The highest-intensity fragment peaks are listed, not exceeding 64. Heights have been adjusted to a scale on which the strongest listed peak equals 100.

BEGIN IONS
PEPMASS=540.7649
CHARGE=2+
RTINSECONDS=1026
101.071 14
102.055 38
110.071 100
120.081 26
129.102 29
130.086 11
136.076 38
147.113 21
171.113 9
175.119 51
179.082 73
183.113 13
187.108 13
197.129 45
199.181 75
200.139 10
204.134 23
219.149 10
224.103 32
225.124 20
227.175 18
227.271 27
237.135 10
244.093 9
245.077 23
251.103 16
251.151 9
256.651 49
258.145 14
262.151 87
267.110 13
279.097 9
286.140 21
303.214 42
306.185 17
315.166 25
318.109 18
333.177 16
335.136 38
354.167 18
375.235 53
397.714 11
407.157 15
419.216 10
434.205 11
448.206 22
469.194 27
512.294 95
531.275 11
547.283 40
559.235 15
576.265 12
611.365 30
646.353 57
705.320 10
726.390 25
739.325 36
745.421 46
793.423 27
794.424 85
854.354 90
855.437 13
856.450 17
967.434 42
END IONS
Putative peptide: ILDYQDEGK, 99%
Molecular formula: C47H73N11O18 | Explained intensity: 29% | Bond coverage: 8 of 8 | Observed mass: 1079.515 Da | Specificity: one end was not made by the enzyme | Stretches of unproven order: none
Assignments: {"101.07": "immonium Q", "102.06": "immonium E", "129.10": "y1-H2O", "130.09": "y1-NH3", "136.08": "immonium Y", "147.11": "y1", "187.11": "y2-NH3", "199.18": "a2", "204.13": "y2", "227.18": "b2", "315.17": "y3-H2O", "333.18": "y3", "407.16": "internal DYQ", "448.21": "y4", "559.24": "y5-NH3", "576.27": "y5", "739.33": "y6", "854.35": "y7", "967.43": "y8"}

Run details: Proteins were subjected to digestion with trypsin. Fragmentation | HCD.